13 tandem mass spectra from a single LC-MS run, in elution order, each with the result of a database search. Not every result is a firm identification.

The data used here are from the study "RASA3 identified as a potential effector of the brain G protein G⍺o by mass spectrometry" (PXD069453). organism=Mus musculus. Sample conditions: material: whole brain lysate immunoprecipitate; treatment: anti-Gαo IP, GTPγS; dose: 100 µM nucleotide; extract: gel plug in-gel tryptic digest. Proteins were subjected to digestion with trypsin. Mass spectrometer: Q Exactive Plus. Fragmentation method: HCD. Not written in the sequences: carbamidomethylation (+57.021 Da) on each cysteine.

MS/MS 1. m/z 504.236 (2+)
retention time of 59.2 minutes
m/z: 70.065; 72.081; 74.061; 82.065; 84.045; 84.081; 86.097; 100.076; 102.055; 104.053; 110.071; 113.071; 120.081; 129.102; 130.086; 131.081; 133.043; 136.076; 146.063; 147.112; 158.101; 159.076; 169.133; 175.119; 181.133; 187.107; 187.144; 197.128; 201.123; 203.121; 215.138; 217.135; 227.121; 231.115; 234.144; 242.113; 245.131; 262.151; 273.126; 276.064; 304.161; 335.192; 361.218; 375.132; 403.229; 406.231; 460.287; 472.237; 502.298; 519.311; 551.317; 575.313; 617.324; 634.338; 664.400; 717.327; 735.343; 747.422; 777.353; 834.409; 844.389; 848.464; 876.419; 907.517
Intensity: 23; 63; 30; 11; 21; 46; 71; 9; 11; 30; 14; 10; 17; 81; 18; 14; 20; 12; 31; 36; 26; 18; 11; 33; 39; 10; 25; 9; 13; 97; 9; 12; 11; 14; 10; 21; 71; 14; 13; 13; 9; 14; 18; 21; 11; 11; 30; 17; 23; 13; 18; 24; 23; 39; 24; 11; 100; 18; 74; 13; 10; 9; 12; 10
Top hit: [Acetyl]-MVCDVVSR (prob. 0.65)
Annotated peaks: 72.081 -> immonium V; 104.053 -> immonium M; 133.043 -> immonium C(cam); 146.063 -> a1; 175.119 -> y1; 245.131 -> a2; 262.151 -> y2; 273.126 -> b2; 361.218 -> y3; 375.132 -> internal-VCD; 460.287 -> y4; 575.313 -> y5; 717.327 -> y6-18; 735.343 -> y6; 834.409 -> y7

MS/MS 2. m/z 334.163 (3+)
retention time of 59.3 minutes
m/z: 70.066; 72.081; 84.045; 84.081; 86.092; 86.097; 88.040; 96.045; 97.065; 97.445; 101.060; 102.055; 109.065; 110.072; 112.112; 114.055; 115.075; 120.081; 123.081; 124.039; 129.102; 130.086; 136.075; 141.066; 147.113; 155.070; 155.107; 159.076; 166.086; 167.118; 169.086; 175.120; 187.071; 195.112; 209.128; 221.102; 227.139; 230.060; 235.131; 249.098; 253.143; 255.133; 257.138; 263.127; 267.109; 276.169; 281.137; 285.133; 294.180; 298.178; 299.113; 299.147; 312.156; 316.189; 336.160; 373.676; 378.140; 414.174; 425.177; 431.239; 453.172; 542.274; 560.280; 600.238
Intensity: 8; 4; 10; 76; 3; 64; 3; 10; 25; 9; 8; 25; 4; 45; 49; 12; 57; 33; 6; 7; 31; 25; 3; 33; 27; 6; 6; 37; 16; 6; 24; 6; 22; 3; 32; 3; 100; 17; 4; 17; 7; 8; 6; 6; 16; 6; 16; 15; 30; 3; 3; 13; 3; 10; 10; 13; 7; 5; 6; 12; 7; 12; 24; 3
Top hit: [Delta:H(2)C(2)]-DLGEEHFK (prob. 0.85)
Modified residues: an acetaldehyde adduct on the N-terminus
Monoisotopic mass: 999.4662 Da
Order not fixed by the main ion series: D1-L2
Annotated peaks: 84.045 -> immonium E-18; 84.081 -> immonium K-17; 86.097 -> immonium L/I; 88.040 -> immonium D; 102.055 -> immonium E; 110.072 -> immonium H; 114.055 -> a1; 120.081 -> immonium F; 129.102 -> y1-18; 130.086 -> y1-17; 147.113 -> y1; 227.139 -> a2; 255.133 -> b2; 276.169 -> y2-18; 294.180 -> y2; 312.156 -> b3; 336.160 -> y5-18^2+; 373.676 -> y6^2+; 414.174 -> internal-EHF; 431.239 -> y3; 453.172 -> internal-GEEH; 542.274 -> y4-18; 560.280 -> y4

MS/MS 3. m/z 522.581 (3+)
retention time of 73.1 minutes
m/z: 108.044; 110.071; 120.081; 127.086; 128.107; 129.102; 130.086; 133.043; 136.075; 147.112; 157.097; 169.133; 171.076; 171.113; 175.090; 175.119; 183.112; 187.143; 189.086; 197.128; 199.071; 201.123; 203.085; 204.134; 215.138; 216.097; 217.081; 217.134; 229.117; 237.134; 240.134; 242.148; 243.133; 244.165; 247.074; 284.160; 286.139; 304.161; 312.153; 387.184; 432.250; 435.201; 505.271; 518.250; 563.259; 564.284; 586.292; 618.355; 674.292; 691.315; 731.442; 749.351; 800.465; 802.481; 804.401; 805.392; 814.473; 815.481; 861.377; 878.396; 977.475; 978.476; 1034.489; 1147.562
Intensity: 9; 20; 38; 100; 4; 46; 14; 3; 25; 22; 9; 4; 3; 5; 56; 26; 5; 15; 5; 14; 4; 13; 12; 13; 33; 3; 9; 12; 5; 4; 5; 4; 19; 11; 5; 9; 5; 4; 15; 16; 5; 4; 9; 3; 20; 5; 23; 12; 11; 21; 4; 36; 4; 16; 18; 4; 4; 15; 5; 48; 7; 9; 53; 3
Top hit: AMDTLGVEYGD[Dehydrated]KER (prob. 0.85)
Modified residues: dehydration on D11
Monoisotopic mass: 1564.7192 Da
Order not fixed by the main ion series: A1-M2, D3-T4, G10-D11
Annotated peaks: 136.075 -> immonium Y; 175.090 -> a2; 175.119 -> y1; 203.085 -> b2; 286.139 -> internal-GVE; 304.161 -> y2; 387.184 -> internal-DTLG; 432.250 -> y3; 586.292 -> y5; 749.351 -> y6; 861.377 -> y7-17; 878.396 -> y7; 977.475 -> y8; 1034.489 -> y9; 1147.562 -> y10

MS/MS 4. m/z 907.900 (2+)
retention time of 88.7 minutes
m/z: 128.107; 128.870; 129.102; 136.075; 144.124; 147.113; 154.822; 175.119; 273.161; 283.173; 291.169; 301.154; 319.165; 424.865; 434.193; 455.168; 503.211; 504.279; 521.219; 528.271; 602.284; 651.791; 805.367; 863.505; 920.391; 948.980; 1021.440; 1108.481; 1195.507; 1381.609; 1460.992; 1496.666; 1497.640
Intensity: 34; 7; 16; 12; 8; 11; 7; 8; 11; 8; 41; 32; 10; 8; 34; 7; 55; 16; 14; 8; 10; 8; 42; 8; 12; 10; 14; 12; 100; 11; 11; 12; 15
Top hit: [Acetyl]-LYDSVSSTDGEDSLER (prob. 0.90)
Modified residues: acetylation on the N-terminus
Monoisotopic mass: 1813.7854 Da
Order not fixed by the main ion series: L1-Y2, G10-D12, S13-E15
Annotated peaks: 128.107 -> a1; 136.075 -> immonium Y; 175.119 -> y1; 291.169 -> a2; 301.154 -> b2-18; 319.165 -> b2; 434.193 -> b3; 503.211 -> b4-18; 504.279 -> y4; 521.219 -> b4; 602.284 -> b5-18; 805.367 -> y7; 920.391 -> y8; 1021.440 -> y9; 1108.481 -> y10; 1195.507 -> y11; 1381.609 -> y13

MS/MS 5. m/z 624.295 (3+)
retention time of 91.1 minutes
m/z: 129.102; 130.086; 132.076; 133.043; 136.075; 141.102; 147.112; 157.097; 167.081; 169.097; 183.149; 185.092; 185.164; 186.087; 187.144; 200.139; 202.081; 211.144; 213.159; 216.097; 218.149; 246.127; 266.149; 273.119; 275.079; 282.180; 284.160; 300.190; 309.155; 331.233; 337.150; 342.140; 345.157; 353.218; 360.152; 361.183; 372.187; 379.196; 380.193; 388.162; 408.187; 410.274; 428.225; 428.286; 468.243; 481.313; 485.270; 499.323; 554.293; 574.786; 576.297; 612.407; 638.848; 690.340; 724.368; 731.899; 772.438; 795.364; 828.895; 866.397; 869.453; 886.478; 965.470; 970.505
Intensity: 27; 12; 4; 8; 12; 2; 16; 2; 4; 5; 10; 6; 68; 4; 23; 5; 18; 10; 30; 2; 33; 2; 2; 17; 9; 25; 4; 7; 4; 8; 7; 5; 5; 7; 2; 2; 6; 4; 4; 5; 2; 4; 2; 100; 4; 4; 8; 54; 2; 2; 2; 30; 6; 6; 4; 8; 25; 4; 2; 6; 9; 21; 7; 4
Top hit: SPELQEEFGYNAETQK at M+1 (prob. 0.50)
Annotated peaks: 129.102 -> y1-18; 130.086 -> y1-17; 136.075 -> immonium Y; 147.112 -> y1; 157.097 -> a2; 167.081 -> b2-18; 185.092 -> b2; 576.297 -> y5; 690.340 -> y6; 795.364 -> b7-18

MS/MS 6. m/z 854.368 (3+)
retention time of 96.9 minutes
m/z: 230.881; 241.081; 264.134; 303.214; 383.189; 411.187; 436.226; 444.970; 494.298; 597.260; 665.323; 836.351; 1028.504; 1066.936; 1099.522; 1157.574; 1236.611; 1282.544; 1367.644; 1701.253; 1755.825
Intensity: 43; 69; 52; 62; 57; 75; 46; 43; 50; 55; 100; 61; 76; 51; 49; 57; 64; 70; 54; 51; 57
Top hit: EEGLM[Oxidation]QSCNQMHASYLFQQDK at M+1 (prob. 0.70) or EEGLMQSCNQM[Oxidation]HASYLFQQDK at M+1 (prob. 0.10) or EEGLM[Oxidation]QSCN[Deamidated]QMHASYLFQQDK (prob. 0.05)
Annotated peaks (best match): 241.081 -> b2-18; 411.187 -> b4-18; 665.323 -> y5; 1028.504 -> y8; 1099.522 -> y9; 1236.611 -> y10; 1367.644 -> y11

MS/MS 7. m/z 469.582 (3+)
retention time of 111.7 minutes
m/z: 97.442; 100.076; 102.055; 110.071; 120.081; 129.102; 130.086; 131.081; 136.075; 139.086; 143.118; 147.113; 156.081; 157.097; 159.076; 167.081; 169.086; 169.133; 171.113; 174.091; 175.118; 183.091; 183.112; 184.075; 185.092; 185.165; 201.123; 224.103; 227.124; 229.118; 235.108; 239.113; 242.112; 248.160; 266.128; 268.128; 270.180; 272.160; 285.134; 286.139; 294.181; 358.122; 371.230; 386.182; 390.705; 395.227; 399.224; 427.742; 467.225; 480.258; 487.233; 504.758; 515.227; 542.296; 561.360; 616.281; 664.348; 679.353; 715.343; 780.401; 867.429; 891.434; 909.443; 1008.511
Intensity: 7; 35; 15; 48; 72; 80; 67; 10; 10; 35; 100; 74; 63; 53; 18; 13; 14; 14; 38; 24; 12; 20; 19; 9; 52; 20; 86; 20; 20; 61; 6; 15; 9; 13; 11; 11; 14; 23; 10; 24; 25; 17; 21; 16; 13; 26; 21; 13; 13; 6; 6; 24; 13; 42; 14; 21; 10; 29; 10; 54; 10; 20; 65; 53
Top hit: [Delta:H(2)C(2)]-TTGIVETHFTFK (prob. 0.80)
Annotated peaks: 100.076 -> a1; 102.055 -> immonium E; 110.071 -> immonium H; 120.081 -> immonium F; 129.102 -> y1-18; 130.086 -> y1-17; 131.081 -> internal-TG-28; 143.118 -> internal-GI-28; 147.113 -> y1; 159.076 -> internal-TG; 171.113 -> internal-GI; 201.123 -> a2; 229.118 -> b2; 239.113 -> internal-TH; 268.128 -> b3-18; 270.180 -> internal-GIV; 272.160 -> internal-TGI; 285.134 -> internal-HF; 286.139 -> b3; 294.181 -> y2; 371.230 -> a4; 386.182 -> internal-THF; 390.705 -> y6^2+; 395.227 -> y3; 399.224 -> b4; 467.225 -> internal-VETH; 504.758 -> y8^2+; 515.227 -> internal-ETHF; 542.296 -> y4; 679.353 -> y5; 780.401 -> y6; 891.434 -> y7-18; 909.443 -> y7; 1008.511 -> y8

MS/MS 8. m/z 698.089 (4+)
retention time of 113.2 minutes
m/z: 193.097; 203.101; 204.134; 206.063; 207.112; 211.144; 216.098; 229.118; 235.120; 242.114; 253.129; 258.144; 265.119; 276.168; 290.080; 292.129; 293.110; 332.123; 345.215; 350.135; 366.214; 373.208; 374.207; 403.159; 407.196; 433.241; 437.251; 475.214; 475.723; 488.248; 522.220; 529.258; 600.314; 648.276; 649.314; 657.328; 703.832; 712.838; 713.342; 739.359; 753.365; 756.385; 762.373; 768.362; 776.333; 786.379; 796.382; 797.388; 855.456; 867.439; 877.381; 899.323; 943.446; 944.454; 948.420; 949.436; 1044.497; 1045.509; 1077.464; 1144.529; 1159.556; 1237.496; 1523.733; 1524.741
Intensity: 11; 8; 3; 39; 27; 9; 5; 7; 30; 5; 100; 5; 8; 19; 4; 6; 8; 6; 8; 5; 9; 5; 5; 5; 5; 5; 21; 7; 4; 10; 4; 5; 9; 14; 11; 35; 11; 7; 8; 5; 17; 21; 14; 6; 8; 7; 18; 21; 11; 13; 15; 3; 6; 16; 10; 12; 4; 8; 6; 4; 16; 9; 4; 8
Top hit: not identified

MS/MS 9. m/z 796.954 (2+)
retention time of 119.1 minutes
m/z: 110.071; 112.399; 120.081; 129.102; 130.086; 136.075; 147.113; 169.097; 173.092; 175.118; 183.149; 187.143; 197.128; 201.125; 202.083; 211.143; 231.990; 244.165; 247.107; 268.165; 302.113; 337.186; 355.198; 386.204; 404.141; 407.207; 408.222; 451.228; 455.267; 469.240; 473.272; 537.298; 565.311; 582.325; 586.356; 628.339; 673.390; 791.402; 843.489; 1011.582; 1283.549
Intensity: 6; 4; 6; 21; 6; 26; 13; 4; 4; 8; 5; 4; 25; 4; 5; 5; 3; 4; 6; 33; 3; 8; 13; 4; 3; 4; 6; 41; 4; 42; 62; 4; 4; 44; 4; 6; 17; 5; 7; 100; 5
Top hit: [Delta:H(2)C(2)]-LGASNLPAGISLPASAK (prob. 0.90)
Modified residues: an acetaldehyde adduct on the N-terminus
Monoisotopic mass: 1591.8934 Da
Order not fixed by the main ion series: L1-G2, P7-A8, G9-I10, P13-A16
Annotated peaks: 129.102 -> y1-18; 130.086 -> y1-17; 147.113 -> y1; 169.097 -> internal-PA; 183.149 -> internal-LP-28; 197.128 -> b2; 201.125 -> y2-17; 202.083 -> internal-SN; 211.143 -> internal-LP; 268.165 -> b3; 337.186 -> b4-18; 355.198 -> b4; 386.204 -> internal-ASNL; 451.228 -> b5-18; 469.240 -> b5; 473.272 -> y5; 582.325 -> b6; 586.356 -> y6; 673.390 -> y7; 843.489 -> y9; 1011.582 -> y11

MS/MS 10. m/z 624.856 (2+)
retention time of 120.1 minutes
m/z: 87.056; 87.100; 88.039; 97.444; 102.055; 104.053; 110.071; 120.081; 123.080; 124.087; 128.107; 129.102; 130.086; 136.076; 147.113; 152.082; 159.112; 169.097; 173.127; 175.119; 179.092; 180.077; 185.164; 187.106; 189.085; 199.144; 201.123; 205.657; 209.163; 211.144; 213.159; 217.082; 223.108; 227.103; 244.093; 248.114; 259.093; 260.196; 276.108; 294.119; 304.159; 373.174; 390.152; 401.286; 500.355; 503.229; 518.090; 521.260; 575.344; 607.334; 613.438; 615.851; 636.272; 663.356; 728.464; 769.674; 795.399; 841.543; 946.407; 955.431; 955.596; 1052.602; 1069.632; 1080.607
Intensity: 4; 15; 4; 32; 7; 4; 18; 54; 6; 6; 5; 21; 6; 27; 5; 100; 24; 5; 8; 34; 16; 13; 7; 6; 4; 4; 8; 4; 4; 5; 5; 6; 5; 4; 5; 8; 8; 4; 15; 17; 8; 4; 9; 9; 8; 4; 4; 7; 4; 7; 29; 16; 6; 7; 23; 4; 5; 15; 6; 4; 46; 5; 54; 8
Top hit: [Acetyl]-HNNLDLVIIR (prob. 0.90)
Modified residues: acetylation on the N-terminus
Monoisotopic mass: 1247.6986 Da
Order not fixed by the main ion series: none
Annotated peaks: 87.056 -> immonium N; 88.039 -> immonium D; 110.071 -> immonium H; 152.082 -> a1; 175.119 -> y1; 180.077 -> b1; 185.164 -> internal-LV-28; 213.159 -> internal-LV; 276.108 -> b2-18; 294.119 -> b2; 390.152 -> b3-18; 401.286 -> y3; 500.355 -> y4; 613.438 -> y5; 615.851 -> precursor-18^2+; 636.272 -> b5; 728.464 -> y6; 841.543 -> y7; 955.596 -> y8; 1052.602 -> y9-17; 1069.632 -> y9

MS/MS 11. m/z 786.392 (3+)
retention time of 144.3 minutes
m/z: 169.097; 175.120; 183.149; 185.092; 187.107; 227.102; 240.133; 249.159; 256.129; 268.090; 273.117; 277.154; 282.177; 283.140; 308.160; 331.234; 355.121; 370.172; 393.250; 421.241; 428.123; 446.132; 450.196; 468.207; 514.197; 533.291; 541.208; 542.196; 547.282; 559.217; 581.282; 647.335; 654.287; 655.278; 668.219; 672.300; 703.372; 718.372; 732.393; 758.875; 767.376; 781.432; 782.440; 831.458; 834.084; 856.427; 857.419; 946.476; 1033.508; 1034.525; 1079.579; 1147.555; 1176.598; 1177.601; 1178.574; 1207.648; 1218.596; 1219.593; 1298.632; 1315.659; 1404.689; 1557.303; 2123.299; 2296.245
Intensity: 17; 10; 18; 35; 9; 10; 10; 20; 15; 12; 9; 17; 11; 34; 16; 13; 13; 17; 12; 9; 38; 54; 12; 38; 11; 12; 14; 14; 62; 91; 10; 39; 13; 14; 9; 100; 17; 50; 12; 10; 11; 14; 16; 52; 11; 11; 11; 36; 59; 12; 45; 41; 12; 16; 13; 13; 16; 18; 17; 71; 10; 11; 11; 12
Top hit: [Acetyl]-ENCLILAVSPANSDLANSDALK (prob. 0.75)
Annotated peaks: 169.097 -> internal-PA; 185.092 -> internal-SP; 187.107 -> internal-VS; 256.129 -> internal-SPA; 268.090 -> b2-18; 273.117 -> internal-ANS; 283.140 -> internal-PAN; 331.234 -> y3; 370.172 -> internal-SPAN; 428.123 -> b3-18; 446.132 -> b3; 533.291 -> y5; 541.208 -> b4-18; 542.196 -> b4-17; 559.217 -> b4; 647.335 -> y6; 654.287 -> b5-18; 655.278 -> b5-17; 672.300 -> b5; 718.372 -> y7; 767.376 -> b6-18; 831.458 -> y8; 856.427 -> b7; 946.476 -> y9; 1033.508 -> y10; 1147.555 -> y11; 1218.596 -> y12; 1219.593 -> y12 iso1; 1298.632 -> y13-17; 1315.659 -> y13

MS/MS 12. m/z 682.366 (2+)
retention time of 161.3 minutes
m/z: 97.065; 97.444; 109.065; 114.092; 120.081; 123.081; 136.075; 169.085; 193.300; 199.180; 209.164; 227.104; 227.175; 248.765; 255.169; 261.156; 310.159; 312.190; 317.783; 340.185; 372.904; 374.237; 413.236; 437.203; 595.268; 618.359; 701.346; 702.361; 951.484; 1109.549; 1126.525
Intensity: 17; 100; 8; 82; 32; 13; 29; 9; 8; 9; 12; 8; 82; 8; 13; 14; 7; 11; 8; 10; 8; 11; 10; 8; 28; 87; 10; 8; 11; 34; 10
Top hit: [Acetyl]-VLGTAFDPFLGGK (prob. 0.85)
Modified residues: acetylation on the N-terminus
Monoisotopic mass: 1362.7184 Da
Order not fixed by the main ion series: V1-L2, A5-D7, P8-F9, G11-K13
Annotated peaks: 114.092 -> a1; 120.081 -> immonium F; 227.175 -> a2; 255.169 -> b2; 261.156 -> y3; 312.190 -> b3; 374.237 -> y4; 413.236 -> b4; 618.359 -> y6; 951.484 -> y9; 1109.549 -> y11

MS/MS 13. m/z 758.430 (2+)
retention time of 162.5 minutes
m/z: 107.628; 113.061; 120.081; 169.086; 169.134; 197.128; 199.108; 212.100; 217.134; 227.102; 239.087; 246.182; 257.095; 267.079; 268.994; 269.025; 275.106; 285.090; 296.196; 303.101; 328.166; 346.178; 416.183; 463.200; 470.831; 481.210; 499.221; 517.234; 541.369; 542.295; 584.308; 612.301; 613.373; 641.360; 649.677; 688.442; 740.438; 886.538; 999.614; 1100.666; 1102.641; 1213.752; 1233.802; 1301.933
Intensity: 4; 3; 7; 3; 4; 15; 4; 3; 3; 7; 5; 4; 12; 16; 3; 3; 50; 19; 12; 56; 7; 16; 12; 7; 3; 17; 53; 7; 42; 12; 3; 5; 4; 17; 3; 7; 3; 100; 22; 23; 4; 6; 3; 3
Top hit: [Delta:H(2)C(2)]-EM[Oxidation]LTLPTFPVVVK (prob. 0.90)
Modified residues: an acetaldehyde adduct on the N-terminus and oxidation on M2
Monoisotopic mass: 1514.8418 Da
Order not fixed by the main ion series: E1-M2, P6-T7, P9-V11, V12-K13
Annotated peaks: 120.081 -> immonium F; 169.134 -> internal-PV-28; 197.128 -> internal-PV; 199.108 -> internal-PT; 246.182 -> y2; 275.106 -> a2; 285.090 -> b2-18; 296.196 -> internal-PVV; 303.101 -> b2; 328.166 -> internal-PTF-18; 346.178 -> internal-PTF; 416.183 -> b3; 499.221 -> b4-18; 517.234 -> b4; 541.369 -> y5; 542.295 -> internal-PTFPV; 612.301 -> b5-18; 641.360 -> internal-PTFPVV; 688.442 -> y6; 886.538 -> y8; 999.614 -> y9; 1100.666 -> y10; 1213.752 -> y11